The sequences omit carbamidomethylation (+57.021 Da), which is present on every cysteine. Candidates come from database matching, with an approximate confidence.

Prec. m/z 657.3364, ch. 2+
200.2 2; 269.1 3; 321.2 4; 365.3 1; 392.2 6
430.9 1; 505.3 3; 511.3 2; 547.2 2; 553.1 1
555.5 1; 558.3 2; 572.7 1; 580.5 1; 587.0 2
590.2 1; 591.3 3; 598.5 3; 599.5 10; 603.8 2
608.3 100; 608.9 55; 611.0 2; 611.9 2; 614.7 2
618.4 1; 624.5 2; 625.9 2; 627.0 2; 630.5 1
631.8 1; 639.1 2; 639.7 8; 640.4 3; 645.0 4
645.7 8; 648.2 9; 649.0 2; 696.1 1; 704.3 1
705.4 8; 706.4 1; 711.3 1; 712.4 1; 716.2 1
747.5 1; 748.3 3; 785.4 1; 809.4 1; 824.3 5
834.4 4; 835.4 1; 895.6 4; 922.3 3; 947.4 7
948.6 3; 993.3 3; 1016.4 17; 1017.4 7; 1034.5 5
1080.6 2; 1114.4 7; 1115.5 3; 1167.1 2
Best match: AKS(ph)LESLLASSK
Probability correct: 99%
Other contenders: none
Modifications: phosphorylation on S3 | Molecular formula: C53H97N14O22P | Mass error: -4.3 ppm | Intensity explained: 60% | Backbone bonds with an ion: 7 of 11 | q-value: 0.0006 | Taxon: Mus musculus | Neutral mass: 1312.658 Da | Order not fixed by the main ion series: A1-K2, S6-L7, S10-K12
Annotation: y3 (321.2); y4 (392.2); y5 (505.3); y7 (705.4); y8 (834.4); y9 (947.4); y10 (1114.4); b2 (200.2); b8 (922.3); b9 (993.3); y10-H3PO4 (1016.4); b3-H3PO4 (269.1); b5-H3PO4 (511.3); b5-H2O (591.3); b6-H3PO4 (598.5); b7-H3PO4 (711.3); b8-H3PO4 (824.3); b9-H3PO4 (895.6); precursor-H3PO4++ (608.3); precursor-H2O++ (648.2); y7 M+1 (706.4); y8 M+1 (835.4); y9 M+1 (948.6); y10-H3PO4 M+1 (1017.4); y10 M+1 (1115.5)

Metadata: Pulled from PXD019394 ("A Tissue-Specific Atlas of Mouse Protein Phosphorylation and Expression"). Organism: Mus musculus. Recorded for this sample: run type: fraction series; material: testis; extract: phosphopeptides, SCX-IMAC enrichment; fraction: 9. The protease used was trypsin. Acquisition: CID on LTQ Orbitrap. Fragment m/z values are accurate only to about 0.5.